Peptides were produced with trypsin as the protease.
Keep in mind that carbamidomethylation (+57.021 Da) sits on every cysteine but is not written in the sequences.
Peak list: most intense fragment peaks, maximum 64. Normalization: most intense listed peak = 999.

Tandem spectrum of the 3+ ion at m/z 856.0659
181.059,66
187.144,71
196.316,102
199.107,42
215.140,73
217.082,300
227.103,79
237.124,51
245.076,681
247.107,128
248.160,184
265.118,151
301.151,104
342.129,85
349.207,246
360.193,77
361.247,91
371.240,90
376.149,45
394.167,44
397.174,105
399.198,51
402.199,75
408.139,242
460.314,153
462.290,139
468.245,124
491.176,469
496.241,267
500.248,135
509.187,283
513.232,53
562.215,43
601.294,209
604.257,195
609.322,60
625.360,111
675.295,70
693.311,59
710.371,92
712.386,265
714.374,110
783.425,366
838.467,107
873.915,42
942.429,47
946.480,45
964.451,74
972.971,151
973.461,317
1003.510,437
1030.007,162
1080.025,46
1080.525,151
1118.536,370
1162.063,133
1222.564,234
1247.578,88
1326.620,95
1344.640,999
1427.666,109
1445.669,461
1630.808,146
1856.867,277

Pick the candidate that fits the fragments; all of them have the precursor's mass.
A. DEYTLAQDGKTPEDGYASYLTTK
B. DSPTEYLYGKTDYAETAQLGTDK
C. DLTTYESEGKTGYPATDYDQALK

Option A. Matches (b and y ions) = 20 for A, 0 for B and 1 for C.

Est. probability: 99%
Annotated peaks:
* 1344.640 = y12
* 245.076 = b2
* 491.176 = b4-H2O
* 1445.669 = y13
* 1003.510 = y9
* 1118.536 = y10
* 783.425 = y7
* 217.082 = a2
* 509.187 = b4
* 1856.867 = y17-NH3
* 712.386 = y6
* 349.207 = y3
* 408.139 = b3
* 1222.564 = b11
* 604.257 = b5-H2O
* 248.160 = y2
* 265.118 = int(YT)
* 972.971 = y18^2
* 1630.808 = y15
* 462.290 = y4
* 247.107 = int(YT-H2O)
* 625.360 = y5
* 1427.666 = y13-H2O
* 301.151 = int(DGK)
* 1326.620 = y12-H2O
* 1247.578 = y11
* 342.129 = int(PED)
* 227.103 = int(PE)
* 402.199 = int(DGKT)
* 964.451 = y18-NH3^2
* 215.140 = int(TL)
* 187.144 = int(TL-CO)
* 675.295 = b6-H2O
* 693.311 = b6
* 237.124 = int(YT-CO)
* 1080.025 = y20^2
* 946.480 = y8
* 562.215 = int(PEDGY)
* 199.107 = int(TP)